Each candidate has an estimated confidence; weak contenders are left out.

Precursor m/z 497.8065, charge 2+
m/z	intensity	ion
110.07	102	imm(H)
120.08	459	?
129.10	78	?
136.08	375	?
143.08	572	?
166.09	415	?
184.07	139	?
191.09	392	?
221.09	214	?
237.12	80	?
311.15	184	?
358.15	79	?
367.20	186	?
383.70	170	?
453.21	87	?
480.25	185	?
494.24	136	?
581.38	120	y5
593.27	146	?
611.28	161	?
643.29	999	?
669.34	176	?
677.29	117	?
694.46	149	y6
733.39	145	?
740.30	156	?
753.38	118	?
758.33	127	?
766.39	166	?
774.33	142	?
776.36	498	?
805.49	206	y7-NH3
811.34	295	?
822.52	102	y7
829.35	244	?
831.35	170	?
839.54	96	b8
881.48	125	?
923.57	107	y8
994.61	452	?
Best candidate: ATQLLKLAH
Certainty: 90%
Modified residues: none
Chemical formula: C45H79N13O12
Theoretical neutral mass: 993.5971 Da
Precursor error: +1.3 ppm
Intensity explained: 10%
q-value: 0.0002
Protein match: Large ribosomal subunit protein eL8 (RPL7A, P62424)
Location: 92-100
Organism: Homo sapiens
Neutral mass: 993.598 Da
Stretches of unproven order: L5-A8
Apparently also in the isolation window: YGMPSTHAM, 2+, precursor 497.71. Ions: b2 221.09, y3 358.15, y6 643.29, b7 774.33, y8 831.35

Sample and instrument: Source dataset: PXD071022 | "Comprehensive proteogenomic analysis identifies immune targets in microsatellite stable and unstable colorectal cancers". The sample material stems from Homo sapiens. Digestion: none; peptides measured without protease treatment. The instrument was Orbitrap Ascend.